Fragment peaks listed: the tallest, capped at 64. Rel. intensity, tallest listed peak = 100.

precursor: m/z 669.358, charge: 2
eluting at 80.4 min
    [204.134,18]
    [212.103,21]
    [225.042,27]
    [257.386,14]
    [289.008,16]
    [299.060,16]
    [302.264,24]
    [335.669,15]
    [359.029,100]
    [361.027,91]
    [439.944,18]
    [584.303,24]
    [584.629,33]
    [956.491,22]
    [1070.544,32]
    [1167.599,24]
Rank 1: GIPNYEFK[Lactyl]LGK (very low, 35%); or none of these (medium, 65%)
Matched peaks: 204.13 (y2 +GK); 956.49 (y7); 1070.54 (y8 +N); 1167.60 (y9 +P); 584.30 (y9(2+))

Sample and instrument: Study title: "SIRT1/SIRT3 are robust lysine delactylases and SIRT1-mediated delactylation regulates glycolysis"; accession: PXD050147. Species: Homo sapiens. Conditions of this sample: strain: HepG2; material: cells; health: hepatoblastoma; genotype: SIRT1 knockout; extract: lysine lactylation peptide enrichment (pan anti-Kla). Proteolysis was carried out with trypsin. Mass spectrometer: Q Exactive HF. Fragmentation method: HCD.